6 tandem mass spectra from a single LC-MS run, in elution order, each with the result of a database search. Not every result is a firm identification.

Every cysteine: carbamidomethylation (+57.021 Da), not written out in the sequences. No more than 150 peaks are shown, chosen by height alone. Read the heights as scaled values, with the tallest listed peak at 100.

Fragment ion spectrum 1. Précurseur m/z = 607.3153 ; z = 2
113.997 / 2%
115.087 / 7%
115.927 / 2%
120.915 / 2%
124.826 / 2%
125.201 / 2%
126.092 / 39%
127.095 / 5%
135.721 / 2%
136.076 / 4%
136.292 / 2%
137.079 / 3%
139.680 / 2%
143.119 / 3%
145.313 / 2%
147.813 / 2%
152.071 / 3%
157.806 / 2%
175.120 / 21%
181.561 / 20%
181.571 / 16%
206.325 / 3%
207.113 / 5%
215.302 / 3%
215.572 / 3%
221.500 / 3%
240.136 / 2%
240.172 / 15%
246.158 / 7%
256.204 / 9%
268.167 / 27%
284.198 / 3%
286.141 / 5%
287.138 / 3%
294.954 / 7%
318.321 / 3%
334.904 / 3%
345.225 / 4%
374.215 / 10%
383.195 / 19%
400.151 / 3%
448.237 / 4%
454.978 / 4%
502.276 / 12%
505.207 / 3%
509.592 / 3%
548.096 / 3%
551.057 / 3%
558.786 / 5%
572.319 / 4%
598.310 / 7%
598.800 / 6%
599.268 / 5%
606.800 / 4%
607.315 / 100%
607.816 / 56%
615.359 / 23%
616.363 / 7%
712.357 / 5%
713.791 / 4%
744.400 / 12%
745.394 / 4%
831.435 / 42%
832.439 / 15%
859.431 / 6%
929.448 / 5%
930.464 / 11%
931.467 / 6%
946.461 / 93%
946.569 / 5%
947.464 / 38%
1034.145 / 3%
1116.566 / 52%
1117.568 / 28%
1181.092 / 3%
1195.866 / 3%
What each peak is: y1+ +R 175.120, y2+ +A 246.158, y3+ +Q 374.215, y4+ +Q 502.276, y5+ +L 615.359, y6+ +E 744.400, y7+ +S 831.435, y8+ +D 946.461, y9+ +K[+42.0106] 1116.566, y9++ 558.786, b2+ +PK[+42.0106] 268.167, b3+ +D 383.195, b5+ +SE 599.268, b6+ +L 712.357, y8-NH3+ 929.448, a2+ 240.172, parent-H2O++ 598.310, parent-NH3++ 598.800, parent++ 607.315, int. K[+42.0106]D 286.141, Imm-K(ac)-NH3 126.092, Imm-K(ac) 143.119, Imm-K(ac)-NH3 isotope 127.095, parent++ isotope 607.816, y5+ isotope 616.363, y7+ isotope 832.439, y8+ isotope 947.464, y9+ isotope 1117.568
Peptide: PK[+42.0106]DSELQQAR (0.99)
Formula: C50H84N16O19 | Mass error: +5.1 ppm | Explained intensity: 76% | Species: Saccharomyces cerevisiae

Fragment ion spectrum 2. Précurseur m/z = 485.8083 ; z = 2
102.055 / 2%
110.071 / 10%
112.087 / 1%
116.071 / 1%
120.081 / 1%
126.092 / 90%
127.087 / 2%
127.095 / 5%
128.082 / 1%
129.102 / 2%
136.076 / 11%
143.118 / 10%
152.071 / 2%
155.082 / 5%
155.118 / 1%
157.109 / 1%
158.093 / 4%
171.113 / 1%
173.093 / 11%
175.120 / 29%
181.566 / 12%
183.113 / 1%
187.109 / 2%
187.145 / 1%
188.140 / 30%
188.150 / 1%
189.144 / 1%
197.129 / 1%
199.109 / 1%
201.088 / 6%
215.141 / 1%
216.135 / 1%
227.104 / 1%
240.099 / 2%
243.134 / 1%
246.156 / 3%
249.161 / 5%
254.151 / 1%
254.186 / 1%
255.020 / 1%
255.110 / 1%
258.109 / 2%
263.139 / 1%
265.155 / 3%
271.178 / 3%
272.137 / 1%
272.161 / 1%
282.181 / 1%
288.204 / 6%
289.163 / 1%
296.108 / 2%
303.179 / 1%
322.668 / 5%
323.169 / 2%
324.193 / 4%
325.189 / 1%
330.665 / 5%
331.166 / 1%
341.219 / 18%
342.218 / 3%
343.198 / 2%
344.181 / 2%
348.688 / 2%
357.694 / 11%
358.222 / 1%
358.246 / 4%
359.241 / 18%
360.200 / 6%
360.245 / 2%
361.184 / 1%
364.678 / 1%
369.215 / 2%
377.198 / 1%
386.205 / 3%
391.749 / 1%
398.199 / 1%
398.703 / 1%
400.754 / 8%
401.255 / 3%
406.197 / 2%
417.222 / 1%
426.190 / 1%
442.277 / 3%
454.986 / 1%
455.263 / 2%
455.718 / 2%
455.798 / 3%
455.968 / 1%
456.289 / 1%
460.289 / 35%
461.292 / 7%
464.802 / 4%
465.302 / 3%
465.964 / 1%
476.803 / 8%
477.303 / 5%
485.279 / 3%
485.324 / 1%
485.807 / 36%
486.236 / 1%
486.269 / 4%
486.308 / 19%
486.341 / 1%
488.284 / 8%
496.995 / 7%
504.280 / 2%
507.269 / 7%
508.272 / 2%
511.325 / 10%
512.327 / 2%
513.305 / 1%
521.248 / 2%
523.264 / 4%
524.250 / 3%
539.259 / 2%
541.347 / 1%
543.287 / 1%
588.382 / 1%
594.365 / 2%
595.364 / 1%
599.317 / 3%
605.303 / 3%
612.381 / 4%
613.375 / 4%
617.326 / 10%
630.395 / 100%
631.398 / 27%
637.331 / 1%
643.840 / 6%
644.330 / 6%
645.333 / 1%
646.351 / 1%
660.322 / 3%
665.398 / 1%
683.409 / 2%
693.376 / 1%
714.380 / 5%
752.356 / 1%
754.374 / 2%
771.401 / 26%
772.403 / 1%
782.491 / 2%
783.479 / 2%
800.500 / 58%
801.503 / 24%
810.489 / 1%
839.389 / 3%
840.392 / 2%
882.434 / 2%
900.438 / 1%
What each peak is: y1+ +R 175.120, y2+ +L 288.204, y6+ 800.500, y6++ 400.754, b2+ +K[+42.0106]T 272.161, b5+ +QK[+42.0106]L 683.409, y1-H2O+ 157.109, y1-NH3+ 158.093, y2-NH3+ 271.178, y6-H2O+ 782.491, y6-NH3+ 783.479, y6-H2O++ 391.749, b2-H2O+ 254.151, b5-H2O+ 665.398, a1+ 143.118, parent-H2O++ 476.803, parent++ 485.807, Imm-R-NH3 112.087, Imm-K(ac)-NH3 126.092, Imm-K(ac)-NH3 isotope 127.095, y6++ isotope 401.255, parent-H2O++ isotope 477.303, parent++ isotope 486.308, y6+ isotope 801.503
Peptide: K[+42.0106]TQK[+42.0106]LLR (0.90)
Formula: C43H79N13O12 | Mass error: +5.1 ppm | Explained intensity: 35% | Species: Saccharomyces cerevisiae

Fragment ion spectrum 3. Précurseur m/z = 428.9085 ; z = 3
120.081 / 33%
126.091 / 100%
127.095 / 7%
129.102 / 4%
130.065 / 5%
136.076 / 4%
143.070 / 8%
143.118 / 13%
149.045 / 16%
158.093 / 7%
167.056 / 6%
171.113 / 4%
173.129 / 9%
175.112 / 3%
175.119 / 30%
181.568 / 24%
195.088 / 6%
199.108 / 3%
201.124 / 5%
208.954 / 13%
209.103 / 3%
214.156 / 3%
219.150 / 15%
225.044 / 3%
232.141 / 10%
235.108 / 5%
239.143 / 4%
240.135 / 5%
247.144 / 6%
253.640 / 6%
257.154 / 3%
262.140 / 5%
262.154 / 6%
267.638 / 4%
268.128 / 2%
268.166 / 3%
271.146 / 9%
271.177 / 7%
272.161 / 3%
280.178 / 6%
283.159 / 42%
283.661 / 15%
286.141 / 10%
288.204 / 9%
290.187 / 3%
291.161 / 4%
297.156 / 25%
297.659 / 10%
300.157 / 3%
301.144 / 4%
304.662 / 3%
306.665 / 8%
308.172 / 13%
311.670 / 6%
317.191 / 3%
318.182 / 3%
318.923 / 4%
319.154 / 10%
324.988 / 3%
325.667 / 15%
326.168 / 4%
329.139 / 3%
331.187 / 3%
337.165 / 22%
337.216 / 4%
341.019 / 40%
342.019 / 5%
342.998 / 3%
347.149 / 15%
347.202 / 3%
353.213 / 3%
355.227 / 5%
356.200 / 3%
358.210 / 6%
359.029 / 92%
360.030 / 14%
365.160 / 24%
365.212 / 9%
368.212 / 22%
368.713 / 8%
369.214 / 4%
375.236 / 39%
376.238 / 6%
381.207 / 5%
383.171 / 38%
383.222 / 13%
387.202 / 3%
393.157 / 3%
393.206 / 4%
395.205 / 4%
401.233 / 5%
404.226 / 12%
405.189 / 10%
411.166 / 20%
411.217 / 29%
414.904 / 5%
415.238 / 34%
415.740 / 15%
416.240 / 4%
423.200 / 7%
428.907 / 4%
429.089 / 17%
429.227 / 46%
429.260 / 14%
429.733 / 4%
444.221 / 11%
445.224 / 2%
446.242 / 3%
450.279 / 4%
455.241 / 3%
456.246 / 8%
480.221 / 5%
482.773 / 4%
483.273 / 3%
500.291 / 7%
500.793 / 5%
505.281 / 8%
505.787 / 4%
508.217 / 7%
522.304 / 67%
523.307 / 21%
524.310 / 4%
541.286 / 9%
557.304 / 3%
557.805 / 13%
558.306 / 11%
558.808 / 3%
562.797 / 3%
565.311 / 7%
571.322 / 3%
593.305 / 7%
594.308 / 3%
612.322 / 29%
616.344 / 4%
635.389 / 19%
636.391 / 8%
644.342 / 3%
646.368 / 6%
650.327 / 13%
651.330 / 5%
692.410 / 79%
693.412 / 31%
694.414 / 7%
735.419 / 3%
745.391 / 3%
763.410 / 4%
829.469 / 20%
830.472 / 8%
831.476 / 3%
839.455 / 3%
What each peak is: y1+ +R 175.119, y2+ +I 288.204, y3+ +S 375.236, y4+ +F 522.304, y5+ +L 635.389, y6+ +G 692.410, y7+ +H 829.469, y7++ 415.238, y8++ +K[+42.0106] 500.291, y9++ +D 557.805, b2+ +K[+42.0106]D 286.141, b3+ +K[+42.0106] 456.246, b4+ +H 593.305, b4++ 297.156, b5+ +G 650.327, b5++ 325.667, b6+ +L 763.410, y1-NH3+ 158.093, y2-NH3+ 271.177, y3-NH3+ 358.210, y4-NH3+ 505.281, b2-H2O+ 268.128, a1+ 143.118, a4+ 565.311, a6+ 735.419, parent+++ 428.907, int. HGL 308.172, int. GLF 318.182, int. DK[+42.0106]H 423.200, int. HGLF 455.241, int. DK[+42.0106]HG 480.221, Imm-F 120.081, Imm-K(ac)-NH3 126.091, Imm-K(ac)-NH3 isotope 127.095, b4++ isotope 297.659, b5++ isotope 326.168, y3+ isotope 376.238, y7++ isotope 415.740, y7++ 2nd isotope 416.240, y8++ isotope 500.793, y4+ isotope 523.307, y4+ 2nd isotope 524.310, y9++ isotope 558.306, y9++ 2nd isotope 558.808, b4+ isotope 594.308, y5+ isotope 636.391, b5+ isotope 651.330, y6+ isotope 693.412, y6+ 2nd isotope 694.414, y7+ isotope 830.472, y7+ 2nd isotope 831.476
Peptide: K[+42.0106]DK[+42.0106]HGLFSIR (0.85) / [+42.0106]-KDK[+42.0106]HGLFSIR (0.05)
Localization is not certain.
Formula: C58H93N17O16 | Mass error: +3.9 ppm | Explained intensity: 45% | Species: Saccharomyces cerevisiae

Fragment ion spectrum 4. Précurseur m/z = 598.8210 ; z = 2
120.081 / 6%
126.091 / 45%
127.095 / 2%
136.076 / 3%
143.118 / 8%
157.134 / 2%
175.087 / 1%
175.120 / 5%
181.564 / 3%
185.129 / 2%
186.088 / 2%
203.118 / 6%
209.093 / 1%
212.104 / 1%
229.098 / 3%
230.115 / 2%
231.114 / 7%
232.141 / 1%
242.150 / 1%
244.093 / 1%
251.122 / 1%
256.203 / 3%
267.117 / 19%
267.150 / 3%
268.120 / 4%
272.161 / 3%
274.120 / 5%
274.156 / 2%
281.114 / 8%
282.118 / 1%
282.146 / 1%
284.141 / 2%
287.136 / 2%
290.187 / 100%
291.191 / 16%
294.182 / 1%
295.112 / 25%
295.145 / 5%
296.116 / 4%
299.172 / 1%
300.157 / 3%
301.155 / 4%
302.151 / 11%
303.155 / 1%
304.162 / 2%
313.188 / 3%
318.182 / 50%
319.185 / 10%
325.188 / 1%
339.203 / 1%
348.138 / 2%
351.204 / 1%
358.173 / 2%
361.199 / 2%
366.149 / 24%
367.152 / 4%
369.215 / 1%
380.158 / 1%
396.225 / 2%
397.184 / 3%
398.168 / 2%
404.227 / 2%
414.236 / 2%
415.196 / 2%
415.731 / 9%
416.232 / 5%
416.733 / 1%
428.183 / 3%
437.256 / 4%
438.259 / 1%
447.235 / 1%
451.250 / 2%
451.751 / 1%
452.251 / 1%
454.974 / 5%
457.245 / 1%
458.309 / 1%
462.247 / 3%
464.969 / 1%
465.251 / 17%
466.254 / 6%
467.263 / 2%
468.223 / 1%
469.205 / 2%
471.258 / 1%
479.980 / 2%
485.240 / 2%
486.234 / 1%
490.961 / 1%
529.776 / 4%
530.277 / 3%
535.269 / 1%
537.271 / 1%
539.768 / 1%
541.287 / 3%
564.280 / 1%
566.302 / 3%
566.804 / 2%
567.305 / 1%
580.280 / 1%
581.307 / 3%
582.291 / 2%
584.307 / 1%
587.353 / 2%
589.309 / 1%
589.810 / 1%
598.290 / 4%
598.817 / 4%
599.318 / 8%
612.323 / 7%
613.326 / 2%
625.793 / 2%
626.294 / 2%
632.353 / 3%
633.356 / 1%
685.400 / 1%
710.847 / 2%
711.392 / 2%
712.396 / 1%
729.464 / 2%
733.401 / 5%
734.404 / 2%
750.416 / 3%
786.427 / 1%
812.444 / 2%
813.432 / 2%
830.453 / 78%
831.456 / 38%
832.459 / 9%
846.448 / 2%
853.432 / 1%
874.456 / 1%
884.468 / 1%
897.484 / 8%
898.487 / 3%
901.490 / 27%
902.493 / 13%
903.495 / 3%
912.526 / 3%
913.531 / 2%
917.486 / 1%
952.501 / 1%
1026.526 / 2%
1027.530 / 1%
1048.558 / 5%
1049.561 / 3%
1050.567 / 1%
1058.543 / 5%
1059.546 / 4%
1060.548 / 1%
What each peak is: y1+ +R 175.120, y3+ +LK[+42.0106] 458.309, y4+ +E 587.353, y4++ 294.182, y5+ +Y 750.416, y6+ +F 897.484, y7+ +E 1026.526, b2+ +K[+42.0106]E 300.157, b2-H2O+ 282.146, a1+ 143.118, a2+ 272.161, parent-H2O++ 589.810, parent++ 598.817, Imm-F 120.081, Imm-K(ac)-NH3 126.091, Imm-Y 136.076, Imm-K(ac)-NH3 isotope 127.095, y6+ isotope 898.487, y7+ isotope 1027.530
Peptide: K[+42.0106]EFYELK[+42.0106]R (0.40) / something unlisted (0.60)

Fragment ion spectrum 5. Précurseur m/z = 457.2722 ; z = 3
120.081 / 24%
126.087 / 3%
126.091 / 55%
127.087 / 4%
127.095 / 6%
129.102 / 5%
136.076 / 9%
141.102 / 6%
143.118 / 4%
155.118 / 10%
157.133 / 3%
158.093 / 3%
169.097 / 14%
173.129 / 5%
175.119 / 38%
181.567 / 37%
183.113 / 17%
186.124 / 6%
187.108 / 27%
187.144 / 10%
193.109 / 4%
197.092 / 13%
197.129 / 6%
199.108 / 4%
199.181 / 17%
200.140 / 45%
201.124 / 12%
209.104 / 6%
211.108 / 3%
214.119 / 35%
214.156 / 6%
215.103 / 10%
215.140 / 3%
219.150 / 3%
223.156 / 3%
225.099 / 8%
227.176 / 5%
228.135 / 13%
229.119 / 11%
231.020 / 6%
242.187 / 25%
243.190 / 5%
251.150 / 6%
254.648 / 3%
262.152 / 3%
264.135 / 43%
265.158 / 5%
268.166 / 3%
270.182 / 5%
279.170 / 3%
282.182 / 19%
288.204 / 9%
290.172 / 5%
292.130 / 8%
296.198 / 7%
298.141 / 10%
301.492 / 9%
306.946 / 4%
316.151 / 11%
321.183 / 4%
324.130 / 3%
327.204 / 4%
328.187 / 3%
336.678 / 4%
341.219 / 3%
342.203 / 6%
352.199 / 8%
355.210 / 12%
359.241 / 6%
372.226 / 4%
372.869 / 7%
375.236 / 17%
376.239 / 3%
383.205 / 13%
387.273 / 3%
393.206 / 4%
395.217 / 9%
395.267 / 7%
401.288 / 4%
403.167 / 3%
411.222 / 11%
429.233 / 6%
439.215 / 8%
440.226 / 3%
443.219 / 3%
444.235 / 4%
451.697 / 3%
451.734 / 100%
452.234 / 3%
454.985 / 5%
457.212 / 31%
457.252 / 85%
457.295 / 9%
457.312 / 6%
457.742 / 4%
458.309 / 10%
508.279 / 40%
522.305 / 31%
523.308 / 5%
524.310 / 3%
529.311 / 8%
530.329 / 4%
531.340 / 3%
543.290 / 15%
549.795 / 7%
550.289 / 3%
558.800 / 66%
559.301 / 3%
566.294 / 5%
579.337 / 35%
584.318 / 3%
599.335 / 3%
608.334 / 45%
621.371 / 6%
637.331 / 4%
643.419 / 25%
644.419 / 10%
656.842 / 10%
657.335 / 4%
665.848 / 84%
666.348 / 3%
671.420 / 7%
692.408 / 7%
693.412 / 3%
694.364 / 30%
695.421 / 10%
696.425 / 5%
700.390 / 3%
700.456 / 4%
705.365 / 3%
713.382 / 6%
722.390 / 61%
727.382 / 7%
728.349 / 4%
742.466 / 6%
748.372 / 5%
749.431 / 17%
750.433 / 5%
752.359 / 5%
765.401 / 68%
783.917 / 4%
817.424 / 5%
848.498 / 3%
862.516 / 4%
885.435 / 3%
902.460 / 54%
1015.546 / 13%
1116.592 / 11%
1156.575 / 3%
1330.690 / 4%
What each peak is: y1+ +R 175.119, y2+ +I 288.204, y3+ +S 375.236, y4+ +F 522.305, y5+ +K[+42.0106] 692.408, y6+ +G 749.431, y7+ +L 862.516, b2+ +HS 225.099, b4++ +LK[+42.0106] 254.648, b5+ +L 621.371, b7+ +GK[+42.0106] 848.498, y1-NH3+ 158.093, Imm-F 120.081, Imm-K(ac)-NH3 126.091, Imm-K(ac) 143.118, Imm-K(ac)-NH3 isotope 127.095, y3+ isotope 376.239, y4+ isotope 523.308, y4+ 2nd isotope 524.310, y5+ isotope 693.412, y6+ isotope 750.433
Peptide: HSLK[+42.0106]LGK[+42.0106]FSIR (0.40) / something unlisted (0.60)

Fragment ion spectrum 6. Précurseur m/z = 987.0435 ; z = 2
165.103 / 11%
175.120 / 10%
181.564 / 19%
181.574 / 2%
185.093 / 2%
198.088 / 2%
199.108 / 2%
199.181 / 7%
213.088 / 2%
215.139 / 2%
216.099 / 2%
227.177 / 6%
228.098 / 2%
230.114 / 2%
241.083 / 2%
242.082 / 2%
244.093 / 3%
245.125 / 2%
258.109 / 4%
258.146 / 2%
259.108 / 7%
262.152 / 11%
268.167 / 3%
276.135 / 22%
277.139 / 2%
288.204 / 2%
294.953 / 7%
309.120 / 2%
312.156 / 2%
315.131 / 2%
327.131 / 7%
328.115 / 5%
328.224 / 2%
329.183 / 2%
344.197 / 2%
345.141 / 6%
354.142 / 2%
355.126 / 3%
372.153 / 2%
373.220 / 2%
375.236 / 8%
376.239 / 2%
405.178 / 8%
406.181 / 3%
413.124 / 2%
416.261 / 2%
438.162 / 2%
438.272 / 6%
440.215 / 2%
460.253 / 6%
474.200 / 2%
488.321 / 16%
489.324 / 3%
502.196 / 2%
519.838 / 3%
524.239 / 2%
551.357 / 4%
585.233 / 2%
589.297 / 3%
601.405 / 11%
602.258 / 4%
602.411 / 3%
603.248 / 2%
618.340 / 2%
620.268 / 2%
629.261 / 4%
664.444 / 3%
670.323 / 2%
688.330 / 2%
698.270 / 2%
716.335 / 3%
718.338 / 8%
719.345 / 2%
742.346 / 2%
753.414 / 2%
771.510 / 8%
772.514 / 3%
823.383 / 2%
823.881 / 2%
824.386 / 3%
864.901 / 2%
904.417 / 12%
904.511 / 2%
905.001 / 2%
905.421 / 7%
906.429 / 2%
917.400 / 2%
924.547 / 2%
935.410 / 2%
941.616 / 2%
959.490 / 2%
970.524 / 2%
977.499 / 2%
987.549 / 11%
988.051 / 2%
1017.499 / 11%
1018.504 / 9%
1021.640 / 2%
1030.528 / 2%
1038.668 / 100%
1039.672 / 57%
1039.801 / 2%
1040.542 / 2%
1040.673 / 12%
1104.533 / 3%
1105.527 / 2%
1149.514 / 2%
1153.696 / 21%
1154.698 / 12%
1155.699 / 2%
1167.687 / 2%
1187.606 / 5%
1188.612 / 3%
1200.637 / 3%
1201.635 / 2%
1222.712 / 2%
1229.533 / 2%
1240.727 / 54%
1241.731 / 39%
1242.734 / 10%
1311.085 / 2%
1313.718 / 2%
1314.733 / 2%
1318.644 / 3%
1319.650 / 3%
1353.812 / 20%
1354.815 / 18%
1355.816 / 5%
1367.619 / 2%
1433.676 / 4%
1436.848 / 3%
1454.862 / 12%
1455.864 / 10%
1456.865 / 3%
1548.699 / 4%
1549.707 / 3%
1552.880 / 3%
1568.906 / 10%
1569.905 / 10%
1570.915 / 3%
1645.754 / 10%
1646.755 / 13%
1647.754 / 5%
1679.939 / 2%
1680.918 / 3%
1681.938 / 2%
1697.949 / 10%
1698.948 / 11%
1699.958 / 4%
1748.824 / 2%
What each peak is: y1+ +R 175.120, y2+ +S 262.152, y3+ +L 375.236, y4+ +L 488.321, y5+ +I 601.405, y6+ +K[+42.0106] 771.510, y7+ +K[+42.0106] 941.616, y8+ +P 1038.668, y8++ 519.838, y9+ +D 1153.696, y10+ +S 1240.727, y11+ +L 1353.812, y12+ +T 1454.862, y13+ +N 1568.906, y14+ +E 1697.949, b2+ +FQ 276.135, b3+ +E 405.178, b5+ +NT 620.268, b8+ +LSD 935.410, y2-NH3+ 245.125, y8-NH3+ 1021.640, y10-H2O+ 1222.712, y12-H2O+ 1436.848, y14-H2O+ 1679.939, y14-NH3+ 1680.918, y15-NH3++ 905.001, b2-NH3+ 259.108, b4-NH3+ 502.196, b5-H2O+ 602.258, b5-NH3+ 603.248, b8-H2O+ 917.400, int. DP-CO 185.093, int. NT-H2O 198.088, int. IL-CO 199.181, int. DP 213.088, int. TL 215.139, int. NT 216.099, int. IL 227.177, int. QE-CO 230.114, int. EN 244.093, int. QE 258.109, int. PK[+42.0106] 268.167, int. ENT-H2O 327.131, int. NTL 329.183, int. ENT 345.141, int. QEN-H2O 354.142, int. QEN 372.153, int. PK[+42.0106]K[+42.0106] 438.272, int. PK[+42.0106]K[+42.0106]I 551.357, int. PK[+42.0106]K[+42.0106]IL 664.444, b2+ isotope 277.139, y3+ isotope 376.239, b3+ isotope 406.181, y4+ isotope 489.324, y5+ isotope 602.411, y6+ isotope 772.514, y8+ isotope 1039.672, y8+ 2nd isotope 1040.673, y9+ isotope 1154.698, y9+ 2nd isotope 1155.699, y10+ isotope 1241.731, y10+ 2nd isotope 1242.734, y11+ isotope 1354.815, y11+ 2nd isotope 1355.816, y12+ isotope 1455.864, y12+ 2nd isotope 1456.865, y13+ isotope 1569.905, y13+ 2nd isotope 1570.915, y14+ isotope 1698.948, y14+ 2nd isotope 1699.958
Peptide: FQENTLSDPK[+42.0106]K[+42.0106]ILLSR (0.90)
Formula: C88H145N23O28 | Mass error: +4.8 ppm | Explained intensity: 69% | Species: Saccharomyces cerevisiae

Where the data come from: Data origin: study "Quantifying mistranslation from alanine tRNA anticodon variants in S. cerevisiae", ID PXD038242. The analysed material came from Saccharomyces cerevisiae. Recorded for this sample: material: cells; medium: medium lacking leucine and uracil. Digestion enzyme: trypsin. Which instrument and fragmentation? Orbitrap Eclipse and HCD.